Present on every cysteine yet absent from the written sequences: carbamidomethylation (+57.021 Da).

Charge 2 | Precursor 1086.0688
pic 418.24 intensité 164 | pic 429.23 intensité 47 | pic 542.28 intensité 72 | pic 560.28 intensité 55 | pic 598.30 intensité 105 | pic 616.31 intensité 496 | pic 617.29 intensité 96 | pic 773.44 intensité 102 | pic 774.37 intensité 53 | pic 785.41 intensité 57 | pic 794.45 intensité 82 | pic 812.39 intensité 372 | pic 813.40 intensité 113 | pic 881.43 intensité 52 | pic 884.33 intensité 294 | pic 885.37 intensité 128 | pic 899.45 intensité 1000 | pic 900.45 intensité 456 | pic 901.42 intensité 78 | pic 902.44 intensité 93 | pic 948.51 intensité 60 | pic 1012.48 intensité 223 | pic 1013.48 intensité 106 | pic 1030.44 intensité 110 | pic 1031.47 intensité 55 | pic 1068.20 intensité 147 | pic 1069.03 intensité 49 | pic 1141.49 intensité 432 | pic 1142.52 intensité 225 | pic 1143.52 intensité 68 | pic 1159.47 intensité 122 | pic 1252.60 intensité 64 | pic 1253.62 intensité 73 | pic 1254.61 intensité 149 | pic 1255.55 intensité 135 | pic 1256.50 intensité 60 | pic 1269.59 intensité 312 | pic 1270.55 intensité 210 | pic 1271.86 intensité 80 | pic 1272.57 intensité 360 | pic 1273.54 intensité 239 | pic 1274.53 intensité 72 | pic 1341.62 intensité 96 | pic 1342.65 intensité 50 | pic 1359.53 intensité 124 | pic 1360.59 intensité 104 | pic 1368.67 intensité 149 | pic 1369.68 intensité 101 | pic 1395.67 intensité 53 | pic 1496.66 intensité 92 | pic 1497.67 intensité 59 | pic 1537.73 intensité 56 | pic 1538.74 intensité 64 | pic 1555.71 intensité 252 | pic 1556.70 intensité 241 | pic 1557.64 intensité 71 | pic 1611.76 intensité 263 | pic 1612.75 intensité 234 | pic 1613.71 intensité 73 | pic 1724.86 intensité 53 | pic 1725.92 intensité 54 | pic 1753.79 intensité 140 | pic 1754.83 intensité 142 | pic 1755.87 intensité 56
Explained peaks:
  418.24 y4
  429.23 b4-H2O
  542.28 b5-H2O
  560.28 b5
  598.30 y6-H2O
  616.31 y6
  617.29 y6+i
  785.41 b7-H2O
  794.45 y8-H2O
  812.39 y8
  813.40 y8+i
  881.43 y9-H2O
  884.33 b8-H2O
  899.45 y9
  900.45 y9+i
  902.44 b8
  1012.48 y10 or b9-H2O
  1030.44 b9
  1031.47 b9+i
  1141.49 y11
  1142.52 y11+i
  1159.47 b10
  1252.60 y12-NH3
  1254.61 b11-H2O
  1269.59 y12
  1270.55 y12+i
  1272.57 b11
  1273.54 b11+i
  1341.62 b12-H2O
  1359.53 b12
  1360.59 b12+i
  1368.67 y13
  1369.68 y13+i
  1496.66 y14
  1497.67 y14+i
  1537.73 b14-H2O
  1538.74 b14-NH3
  1555.71 b14
  1556.70 b14+i
  1611.76 y15
  1612.75 y15+i
  1724.86 y16
  1753.79 b16
  1754.83 b16+i
Possible identities:
  EFGLIDQVQEISPVPTPSKS | 0.99
Modified residues: none
Neutral mass: 2170.123 Da

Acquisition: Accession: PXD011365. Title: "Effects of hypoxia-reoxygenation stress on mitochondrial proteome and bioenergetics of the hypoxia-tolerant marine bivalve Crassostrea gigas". The sample originates from Magallana gigas. Experimental condition: material: gill mitochondria; extract: phosphoprotein-enriched mitochondrial proteins. The proteins had been digested by trypsin. Fragment tolerance: 0.5 m/z.